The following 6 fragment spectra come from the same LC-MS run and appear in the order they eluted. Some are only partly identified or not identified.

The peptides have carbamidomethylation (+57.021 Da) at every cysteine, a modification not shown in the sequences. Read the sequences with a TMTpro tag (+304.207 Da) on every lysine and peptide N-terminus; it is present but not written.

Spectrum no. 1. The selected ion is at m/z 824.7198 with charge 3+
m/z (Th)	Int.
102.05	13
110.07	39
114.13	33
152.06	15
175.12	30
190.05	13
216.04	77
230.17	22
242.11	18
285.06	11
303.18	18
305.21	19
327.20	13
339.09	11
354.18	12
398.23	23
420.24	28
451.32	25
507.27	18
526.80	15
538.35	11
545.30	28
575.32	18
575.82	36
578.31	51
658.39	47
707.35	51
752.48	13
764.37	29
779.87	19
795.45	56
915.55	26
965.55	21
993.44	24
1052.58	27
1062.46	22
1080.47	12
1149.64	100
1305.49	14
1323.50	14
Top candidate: DSAEGNDSY(+79.97)PSGIHLELQR
Assignment confidence: 98%
Other candidates: none in contention
Matched peaks:
- Imm-E, 102.05
- Imm-H, 110.07
- y_1, 175.12
- Imm-Y(ph), 216.04
- int. PSG, 242.11
- y_2, 303.18
- tag ion, 305.21
- y_6(2+), 398.23
- b_1, 420.24
- b_2, 507.27
- y_9(2+), 526.80
- y_4, 545.30
- y_10(2+), 575.32
- b_3, 578.31
- y_5, 658.39
- b_4, 707.35
- b_5, 764.37
- y_6, 795.45
- y_8, 965.55
- b_7, 993.44
- y_9, 1052.58
- b_8-H2O, 1062.46
- b_8, 1080.47
- y_10, 1149.64
- b_9-H2O, 1305.49
- b_9, 1323.50

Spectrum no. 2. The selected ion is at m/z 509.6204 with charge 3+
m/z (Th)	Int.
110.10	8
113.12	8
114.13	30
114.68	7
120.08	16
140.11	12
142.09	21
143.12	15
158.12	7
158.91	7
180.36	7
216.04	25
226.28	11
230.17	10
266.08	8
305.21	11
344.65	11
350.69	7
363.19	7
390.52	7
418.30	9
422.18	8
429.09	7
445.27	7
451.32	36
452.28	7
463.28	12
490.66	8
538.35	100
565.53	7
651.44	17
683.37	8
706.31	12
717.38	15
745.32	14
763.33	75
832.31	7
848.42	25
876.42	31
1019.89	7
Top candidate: GTY(+79.97)GILSK
Assignment confidence: 99%
Other candidates: none in contention
Matched peaks:
- Imm-Y(ph), 216.04
- tag ion, 305.21
- b_2-H2O, 445.27
- y_1, 451.32
- b_2, 463.28
- y_2, 538.35
- y_3, 651.44
- b_3, 706.31
- b_4-H2O, 745.32
- b_4, 763.33
- a_5, 848.42
- b_5, 876.42

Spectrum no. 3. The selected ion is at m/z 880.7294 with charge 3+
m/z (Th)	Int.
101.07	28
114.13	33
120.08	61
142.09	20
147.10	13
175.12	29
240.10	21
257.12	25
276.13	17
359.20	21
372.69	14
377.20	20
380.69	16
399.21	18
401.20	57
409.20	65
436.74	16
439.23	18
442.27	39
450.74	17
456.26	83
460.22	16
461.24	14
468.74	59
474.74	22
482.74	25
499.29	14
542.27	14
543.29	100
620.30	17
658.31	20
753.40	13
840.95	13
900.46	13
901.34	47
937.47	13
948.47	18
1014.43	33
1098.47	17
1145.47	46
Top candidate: HGM(+15.99)NGFFQQQMIY(+79.97)DSPPSR
Assignment confidence: 95%
Other candidates: HGMNGFFQQQM(+15.99)IY(+79.97)DSPPSR (5%)
The site of the modification is ambiguous.
Matched peaks under the best match:
- Imm-Q, 101.07
- Imm-F, 120.08
- y_1, 175.12
- int. QQ, 257.12
- int. FQ, 276.13
- y_3, 359.20
- b_4(2+), 380.69
- b_5(2+), 409.20
- y_4-NH3, 439.23
- b_1, 442.27
- y_4, 456.26
- b_6(2+), 482.74
- b_2, 499.29
- y_5, 543.29
- b_8(2+), 620.30
- y_6, 658.31
- b_5-CH4SO, 753.40
- b_6-CH4SO, 900.46
- y_7, 901.34
- y_8, 1014.43
- y_9, 1145.47

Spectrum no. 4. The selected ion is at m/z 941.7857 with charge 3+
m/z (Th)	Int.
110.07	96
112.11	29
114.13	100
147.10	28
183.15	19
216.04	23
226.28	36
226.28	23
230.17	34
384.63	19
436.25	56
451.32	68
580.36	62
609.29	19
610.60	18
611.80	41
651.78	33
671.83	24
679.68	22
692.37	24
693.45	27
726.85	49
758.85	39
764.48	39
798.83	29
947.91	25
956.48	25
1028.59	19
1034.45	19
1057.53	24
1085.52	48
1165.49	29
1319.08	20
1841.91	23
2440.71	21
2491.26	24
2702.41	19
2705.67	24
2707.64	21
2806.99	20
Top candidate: MQQYTEHFM(+15.99)AAGY(+79.97)TAIEK
Assignment confidence: 65%
Other candidates: MQQY(+79.97)TEHFM(+15.99)AAGYTAIEK (30%); MQQYTEHFM(+15.99)AAGYT(+79.97)AIEK (5%)
The site of the modification is ambiguous.
Matched peaks under the best match:
- Imm-H, 110.07
- Imm-Y(ph), 216.04
- b_1, 436.25
- y_1, 451.32
- y_2, 580.36
- b_7(2+), 611.80
- b_3, 692.37
- y_3, 693.45
- b_9(2+), 758.85
- y_4, 764.48
- b_5, 956.48
- a_6, 1057.53
- b_6, 1085.52

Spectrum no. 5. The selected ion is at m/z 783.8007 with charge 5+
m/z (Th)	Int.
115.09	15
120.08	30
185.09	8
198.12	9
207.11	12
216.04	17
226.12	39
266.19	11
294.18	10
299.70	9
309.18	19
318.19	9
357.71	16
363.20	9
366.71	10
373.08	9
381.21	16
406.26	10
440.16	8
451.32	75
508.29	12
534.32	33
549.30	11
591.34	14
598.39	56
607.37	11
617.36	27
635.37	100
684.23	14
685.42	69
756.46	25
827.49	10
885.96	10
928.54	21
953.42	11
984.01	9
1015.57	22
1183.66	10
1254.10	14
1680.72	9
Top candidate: TQTPPVSPAPQPTEERLPSSPVY(+79.97)EDAASFK
Assignment confidence: 70%
Other candidates: TQTPPVSPAPQPTEERLPSS(+79.97)PVYEDAASFK (15%)
The site of the modification is ambiguous.
Matched peaks under the best match:
- Imm-F, 120.08
- int. SP, 185.09
- int. PQ-CO, 198.12
- Imm-Y(ph), 216.04
- int. PQ, 226.12
- int. PPV, 294.18
- y_2(2+), 299.70
- int. Y(+79.97)E, 373.08
- int. PPVS, 381.21
- b_1, 406.26
- int. PVY(+79.97), 440.16
- y_1, 451.32
- b_2, 534.32
- int. PPVSPA, 549.30
- y_2, 598.39
- a_3, 607.37
- b_3-H2O, 617.36
- b_3, 635.37
- int. PVY(+79.97)ED, 684.23
- y_3, 685.42
- y_4, 756.46
- y_5, 827.49
- b_6, 928.54
- b_7, 1015.57
- b_9, 1183.66
- y_19(2+), 1254.10

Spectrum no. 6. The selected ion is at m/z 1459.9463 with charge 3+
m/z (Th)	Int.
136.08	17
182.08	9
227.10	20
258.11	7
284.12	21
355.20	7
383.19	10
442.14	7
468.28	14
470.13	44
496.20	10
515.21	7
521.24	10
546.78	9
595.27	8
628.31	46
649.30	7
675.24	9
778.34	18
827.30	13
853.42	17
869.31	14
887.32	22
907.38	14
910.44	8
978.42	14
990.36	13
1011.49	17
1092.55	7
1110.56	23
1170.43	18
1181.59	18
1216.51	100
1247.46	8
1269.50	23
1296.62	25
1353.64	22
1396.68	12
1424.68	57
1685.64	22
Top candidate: YCPQGTVADGAPSGTGDCPDPGEVPEY(+79.97)PPYYQEEAGY
Assignment confidence: 85%
Other candidates: none in contention
Matched peaks:
- Imm-Y, 136.08
- y_1, 182.08
- int. PE, 227.10
- int. QE, 258.11
- int. PGE, 284.12
- int. PGEV, 383.19
- b_1, 468.28
- int. PEY(+79.97), 470.13
- int. PDPGE, 496.20
- int. PSGTGD, 515.21
- int. PPYY, 521.24
- int. PDPGEV, 595.27
- b_2, 628.31
- int. PPYYQ, 649.30
- int. PPYYQE, 778.34
- int. PEY(+79.97)PPY, 827.30
- b_4, 853.42
- b_5, 910.44
- b_6, 1011.49
- b_7-H2O, 1092.55
- b_7, 1110.56
- b_8, 1181.59
- y_10, 1216.51
- b_9, 1296.62
- b_10, 1353.64
- a_11, 1396.68
- b_11, 1424.68
- y_13, 1685.64

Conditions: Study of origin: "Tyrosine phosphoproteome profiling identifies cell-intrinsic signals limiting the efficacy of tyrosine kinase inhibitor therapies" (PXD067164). Species: Homo sapiens. Tyrosine phosphoproteome profiling of tyrosine kinase-driven non-small cell lung cancer cell lines that are tolerant or sensitive to genotype-matched kinase inhibitors (MET, ALK, EGFR), comparing basal and inhibitor-treated phosphotyrosine signaling. Each run is one TMTpro multiplex combining several cell lines and treatment conditions for one driver kinase. Sample conditions: material: cultured cancer cells; medium: RPMI-1640 with 10% FBS; extract: phosphotyrosine peptide immunoprecipitation then Fe-NTA enrichment. enzyme=trypsin. The peptide ions were fragmented by HCD; the mass spectrometer was Orbitrap Exploris 480.